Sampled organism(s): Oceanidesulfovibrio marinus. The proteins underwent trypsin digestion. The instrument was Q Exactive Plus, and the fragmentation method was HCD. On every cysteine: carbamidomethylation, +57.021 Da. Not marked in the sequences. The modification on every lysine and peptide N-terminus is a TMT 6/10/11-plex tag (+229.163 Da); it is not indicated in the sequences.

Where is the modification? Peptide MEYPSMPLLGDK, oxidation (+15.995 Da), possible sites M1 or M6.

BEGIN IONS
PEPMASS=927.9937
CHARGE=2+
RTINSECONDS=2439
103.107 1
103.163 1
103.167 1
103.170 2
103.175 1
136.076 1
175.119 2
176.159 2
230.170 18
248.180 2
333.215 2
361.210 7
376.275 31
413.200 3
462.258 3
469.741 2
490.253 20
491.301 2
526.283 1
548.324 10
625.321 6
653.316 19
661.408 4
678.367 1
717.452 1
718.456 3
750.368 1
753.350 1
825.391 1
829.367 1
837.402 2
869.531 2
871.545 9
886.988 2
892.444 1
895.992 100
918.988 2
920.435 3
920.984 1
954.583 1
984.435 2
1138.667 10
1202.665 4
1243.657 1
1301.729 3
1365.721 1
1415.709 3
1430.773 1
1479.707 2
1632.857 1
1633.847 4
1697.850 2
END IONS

The observation of b1 at 361.210, b2 at 490.253 and b3 at 653.316 is consistent with M6 and inconsistent with M1. The site turns out to be M6: MEYPSM(ox)PLLGDK.

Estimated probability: 0.99
Assigned peaks: 376.275 y1, 491.301 y2, 548.324 y3, 661.408 y4, 871.545 y6, 1202.665 y9, 1365.721 y10, 361.210 b1, 490.253 b2, 653.316 b3, 750.368 b4, 837.402 b5, 984.435 b6, 1479.707 b11, 954.583 y7-CH4SO, 1138.667 y9-CH4SO, 1301.729 y10-CH4SO, 1430.773 y11-CH4SO, 920.435 b6-CH4SO, 1243.657 b9-CH4SO, 1415.709 b11-CH4SO, 333.215 a1, 462.258 a2, 625.321 a3, 895.992 precursor-CH4SO++, 918.988 precursor-H2O++, 136.076 imm. Y, 230.170 whole tag